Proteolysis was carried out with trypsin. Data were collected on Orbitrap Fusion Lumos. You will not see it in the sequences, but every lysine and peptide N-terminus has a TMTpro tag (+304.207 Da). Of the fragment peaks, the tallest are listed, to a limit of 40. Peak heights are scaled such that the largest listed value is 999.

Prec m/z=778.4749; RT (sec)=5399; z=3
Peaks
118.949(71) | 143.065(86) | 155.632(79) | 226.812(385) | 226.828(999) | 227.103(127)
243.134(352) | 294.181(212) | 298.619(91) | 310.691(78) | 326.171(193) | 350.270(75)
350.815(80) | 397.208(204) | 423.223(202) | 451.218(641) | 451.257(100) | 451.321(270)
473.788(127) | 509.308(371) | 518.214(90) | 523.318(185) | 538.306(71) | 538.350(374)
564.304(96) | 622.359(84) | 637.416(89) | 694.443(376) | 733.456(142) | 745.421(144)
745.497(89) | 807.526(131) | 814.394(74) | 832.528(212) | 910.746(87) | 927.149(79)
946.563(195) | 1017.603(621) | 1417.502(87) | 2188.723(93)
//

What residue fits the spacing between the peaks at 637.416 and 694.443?
Spacing 57.027 -> glycine (G), residue mass 57.021.

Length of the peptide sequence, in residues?
A total of 17 residues.

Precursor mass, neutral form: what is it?
2332.403 Da [(m/z − 1.00728) × 3].

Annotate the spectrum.
b7 at 1017.603, y4 at 694.443, y2 at 538.350, y1 at 451.321, b5 at 832.528, int(APEV) at 397.208, b6 at 946.563, int(PEV) at 326.171, b2 at 523.318, b4 at 733.456, y5 at 807.526, y3 at 637.416

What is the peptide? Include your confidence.
FAPIVNAPEVAILGVSK (confidence 0.99)

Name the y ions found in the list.
y1, y2, y3, y4 and y5.